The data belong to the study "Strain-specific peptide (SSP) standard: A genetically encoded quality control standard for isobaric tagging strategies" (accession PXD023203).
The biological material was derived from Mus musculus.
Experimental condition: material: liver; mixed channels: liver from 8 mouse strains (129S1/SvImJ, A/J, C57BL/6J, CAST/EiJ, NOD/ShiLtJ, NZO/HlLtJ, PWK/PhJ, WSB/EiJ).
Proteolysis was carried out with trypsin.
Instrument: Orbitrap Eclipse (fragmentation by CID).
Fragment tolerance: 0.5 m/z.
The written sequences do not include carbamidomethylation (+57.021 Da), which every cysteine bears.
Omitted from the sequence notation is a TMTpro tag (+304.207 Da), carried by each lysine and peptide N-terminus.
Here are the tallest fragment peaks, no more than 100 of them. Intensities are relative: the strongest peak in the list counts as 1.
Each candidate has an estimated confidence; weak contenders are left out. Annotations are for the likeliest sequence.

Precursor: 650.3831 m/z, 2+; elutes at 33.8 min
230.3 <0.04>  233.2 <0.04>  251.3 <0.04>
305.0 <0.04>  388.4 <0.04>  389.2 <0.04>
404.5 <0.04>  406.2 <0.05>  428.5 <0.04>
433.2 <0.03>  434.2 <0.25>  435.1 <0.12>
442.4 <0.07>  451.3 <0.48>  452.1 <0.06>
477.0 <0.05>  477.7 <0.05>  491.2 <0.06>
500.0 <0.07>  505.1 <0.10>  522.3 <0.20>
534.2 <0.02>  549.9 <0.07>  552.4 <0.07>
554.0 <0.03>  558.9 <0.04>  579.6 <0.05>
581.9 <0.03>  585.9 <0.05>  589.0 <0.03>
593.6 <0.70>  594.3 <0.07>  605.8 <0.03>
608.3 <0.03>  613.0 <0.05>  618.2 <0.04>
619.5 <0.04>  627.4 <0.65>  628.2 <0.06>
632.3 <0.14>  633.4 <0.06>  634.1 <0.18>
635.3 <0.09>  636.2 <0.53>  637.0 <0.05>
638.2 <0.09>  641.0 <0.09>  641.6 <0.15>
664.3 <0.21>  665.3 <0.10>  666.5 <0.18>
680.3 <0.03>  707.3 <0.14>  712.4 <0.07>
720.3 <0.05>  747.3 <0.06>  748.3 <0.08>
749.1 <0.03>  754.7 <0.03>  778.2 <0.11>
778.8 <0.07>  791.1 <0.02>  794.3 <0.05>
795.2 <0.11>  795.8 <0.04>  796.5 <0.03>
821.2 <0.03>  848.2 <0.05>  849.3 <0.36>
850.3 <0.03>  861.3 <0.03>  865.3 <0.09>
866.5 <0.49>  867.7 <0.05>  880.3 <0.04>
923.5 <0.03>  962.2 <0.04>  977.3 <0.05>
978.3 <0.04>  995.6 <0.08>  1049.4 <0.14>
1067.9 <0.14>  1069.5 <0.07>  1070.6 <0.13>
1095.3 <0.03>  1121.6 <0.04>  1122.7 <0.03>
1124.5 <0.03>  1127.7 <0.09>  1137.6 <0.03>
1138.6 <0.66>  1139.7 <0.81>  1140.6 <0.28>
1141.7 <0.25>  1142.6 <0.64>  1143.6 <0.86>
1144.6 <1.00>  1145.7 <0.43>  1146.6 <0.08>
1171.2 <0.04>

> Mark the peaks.
451.3,y1 +K
522.3,y2 +A
664.3,y4 +AA
866.5,y6 +AM
434.2,b1 +T(+27.99)
636.2,b3 +AM
707.3,b4 +A
849.3,b6 +AA
406.2,a1
608.3,a3
641.6,parent-H2O++
452.1,y1 isotope
665.3,y4 isotope
850.3,b6 isotope
867.7,y6 isotope

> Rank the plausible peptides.
T(+27.99)AMAAAK
Certainty: strong

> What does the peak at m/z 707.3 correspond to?
m/z 707.3 is labelled b4, which refers to the first 4 residues (TAMA), charge 1+.

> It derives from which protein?
Large ribosomal subunit protein eL24 (Rpl24, Q8BP67), residues 125 to 131.

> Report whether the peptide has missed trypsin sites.
Zero.